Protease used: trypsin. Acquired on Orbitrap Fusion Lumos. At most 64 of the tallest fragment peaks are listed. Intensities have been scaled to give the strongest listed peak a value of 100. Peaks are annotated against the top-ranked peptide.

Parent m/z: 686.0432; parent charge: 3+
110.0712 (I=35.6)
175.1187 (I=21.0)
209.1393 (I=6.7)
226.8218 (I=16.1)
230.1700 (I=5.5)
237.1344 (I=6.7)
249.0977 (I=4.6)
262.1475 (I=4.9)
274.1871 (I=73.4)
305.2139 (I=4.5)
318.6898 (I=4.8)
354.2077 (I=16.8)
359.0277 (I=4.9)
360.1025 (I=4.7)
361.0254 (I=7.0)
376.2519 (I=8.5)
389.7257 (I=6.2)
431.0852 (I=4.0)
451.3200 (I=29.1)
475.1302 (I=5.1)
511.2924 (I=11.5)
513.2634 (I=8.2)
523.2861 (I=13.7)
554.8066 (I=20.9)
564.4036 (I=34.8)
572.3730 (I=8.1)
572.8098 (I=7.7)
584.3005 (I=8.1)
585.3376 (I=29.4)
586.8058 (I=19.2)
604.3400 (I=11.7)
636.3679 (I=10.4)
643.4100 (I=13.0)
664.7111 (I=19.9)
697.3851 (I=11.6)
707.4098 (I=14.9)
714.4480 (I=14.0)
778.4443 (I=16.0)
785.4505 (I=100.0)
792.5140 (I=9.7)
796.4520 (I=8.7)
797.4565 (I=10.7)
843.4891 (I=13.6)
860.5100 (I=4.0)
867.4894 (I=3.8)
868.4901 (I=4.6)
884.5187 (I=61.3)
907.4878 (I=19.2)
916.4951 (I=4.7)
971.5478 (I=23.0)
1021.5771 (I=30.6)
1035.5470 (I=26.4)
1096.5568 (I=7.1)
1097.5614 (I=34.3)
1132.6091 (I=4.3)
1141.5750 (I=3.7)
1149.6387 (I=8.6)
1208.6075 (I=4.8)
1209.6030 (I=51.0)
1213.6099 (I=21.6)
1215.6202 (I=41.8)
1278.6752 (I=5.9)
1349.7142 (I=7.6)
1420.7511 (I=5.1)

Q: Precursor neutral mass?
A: 2055.108 Da, found by subtracting 1.00728 from the m/z and multiplying the difference by 3.

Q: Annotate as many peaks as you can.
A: y7 785.4505; y8 884.5187; imm. H 110.0712; y9 1021.5771; y5 585.3376; b7 1035.5470; b7-CH4SO 971.5478; y1 175.1187; prec-CH4SO+++ 664.7111; b8++ 586.8058; b6 907.4878; b5 778.4443; b4 707.4098; b5-CH4SO 714.4480; b2 523.2861; b6-CH4SO 843.4891; b4-CH4SO 643.4100; y9++ 511.2924; b3 636.3679; y10 1149.6387; b1 376.2519; b3-CH4SO 572.3730; y12 1349.7142; HV internal 237.1344; HV-CO internal 209.1393; y11 1278.6752; y13 1420.7511; intact tag 305.2139; y10-NH3 1132.6091; y8-NH3 867.4894

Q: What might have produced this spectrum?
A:
1. (+304.21)-AM(+15.99)LAAEQHVVTPALER - confident

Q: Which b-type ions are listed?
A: b1, b2, b3, b4, b5, b6, b7 and b8.

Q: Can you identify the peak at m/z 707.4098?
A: The ion observed at m/z 707.4098 is b4. It represents the first 4 residues (AMLA), charge 1+.